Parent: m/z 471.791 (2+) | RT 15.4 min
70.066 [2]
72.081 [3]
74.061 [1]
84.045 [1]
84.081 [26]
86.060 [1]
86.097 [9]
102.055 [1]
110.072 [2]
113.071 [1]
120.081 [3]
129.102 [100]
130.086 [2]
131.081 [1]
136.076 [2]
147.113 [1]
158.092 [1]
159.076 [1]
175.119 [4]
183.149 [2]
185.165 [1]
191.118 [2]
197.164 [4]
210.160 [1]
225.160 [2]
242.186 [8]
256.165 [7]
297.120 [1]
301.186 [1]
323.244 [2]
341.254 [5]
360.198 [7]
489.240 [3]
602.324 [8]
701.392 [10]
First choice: LKVIEGQR (confident)
Modified residues: none | Theoretical neutral mass: 941.5658 Da | Bond coverage: 5 of 7 | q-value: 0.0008 | From protein: DNA-directed RNA polymerase subunit beta' (rpoC, A0A0B6AHY8) | Residues: 1010-1017 | Observed mass: 941.567 Da | Order taken from the database: L1-K2, G6-Q7
Annotated peaks: y1 = 175.119; y3 = 360.198; y4 = 489.240; y5 = 602.324; y6 = 701.392; b2 = 242.186; b3 = 341.254; y1-NH3 = 158.092; b2-NH3 = 225.160; b3-H2O = 323.244; imm. V = 72.081; imm. E-H2O = 84.045; imm. K-NH3 = 84.081; imm. L/I = 86.097; imm. E = 102.055

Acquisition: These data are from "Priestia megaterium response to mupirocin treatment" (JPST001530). Organism: Priestia megaterium NBRC 15308 = ATCC 14581. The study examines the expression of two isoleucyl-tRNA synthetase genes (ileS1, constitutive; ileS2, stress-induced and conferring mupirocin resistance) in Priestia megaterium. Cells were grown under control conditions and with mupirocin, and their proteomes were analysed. Recorded for this sample: strain: NBRC 15308 (ATCC 14581). Proteolysis was carried out with trypsin. Instrument of acquisition: Q Exactive.